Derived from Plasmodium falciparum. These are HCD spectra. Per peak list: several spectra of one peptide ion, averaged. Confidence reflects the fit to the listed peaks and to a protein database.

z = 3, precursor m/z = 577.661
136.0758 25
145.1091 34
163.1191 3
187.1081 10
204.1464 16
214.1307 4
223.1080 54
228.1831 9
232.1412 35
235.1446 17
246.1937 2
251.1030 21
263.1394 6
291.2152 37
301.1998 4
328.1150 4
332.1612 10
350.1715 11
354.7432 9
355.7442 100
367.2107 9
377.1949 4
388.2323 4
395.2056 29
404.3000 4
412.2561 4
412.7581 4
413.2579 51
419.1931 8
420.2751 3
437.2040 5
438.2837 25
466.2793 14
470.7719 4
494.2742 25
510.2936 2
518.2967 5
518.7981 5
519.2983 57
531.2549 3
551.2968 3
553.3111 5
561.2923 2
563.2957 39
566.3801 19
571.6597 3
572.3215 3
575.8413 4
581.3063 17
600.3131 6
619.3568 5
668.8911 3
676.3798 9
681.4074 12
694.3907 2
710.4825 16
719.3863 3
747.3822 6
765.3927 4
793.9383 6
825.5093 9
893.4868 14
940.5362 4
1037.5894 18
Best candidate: [iTRAQ4plex]-SYVSIPDDK[iTRAQ4plex]FK[iTRAQ4plex]
Certainty: 0.99
Modified residues: an iTRAQ 4-plex tag on the N-terminus, an iTRAQ 4-plex tag on K9 and an iTRAQ 4-plex tag on K11
Molecular formula: C72[13C]9H127N16[15N]3O22
Theoretical neutral mass: 1729.9616 Da
Explained intensity: 76%
Source protein: Falcipain-3 (FP3, Q8IIL0)
Residues whose order the peaks leave open: none
Fragment matches: 355.74 -> y3++, 519.30 -> y6++, 413.26 -> y4++, 563.30 -> b4-H2O, 291.22 -> y1, 232.14 -> b1, 145.11 -> tag ion, 395.21 -> b2, 494.27 -> b3, 136.08 -> imm(Y), 438.28 -> y2, 1037.59 -> y6, 581.31 -> b4, 235.14 -> YV-CO internal, 204.15 -> a1, 710.48 -> y3, 466.28 -> a3, 350.17 -> YVS internal, 332.16 -> YVS-H2O internal, 187.11 -> VS internal, 825.51 -> y4, 676.38 -> b5-H2O, 367.21 -> a2, 600.31 -> PDDK[iTRAQ4plex] internal, 263.14 -> YV internal, 747.38 -> PDDK[iTRAQ4plex]F internal, 553.31 -> a4, 619.36 -> y8++, 328.12 -> PDD internal, 388.23 -> DK[iTRAQ4plex] internal, 470.77 -> y5++, 575.84 -> y7++, 377.19 -> b2-H2O, 940.54 -> y5, 420.28 -> y2-H2O, 571.66 -> parent-H2O+++, 668.89 -> y9++, 694.39 -> b5, 510.29 -> y6-H2O++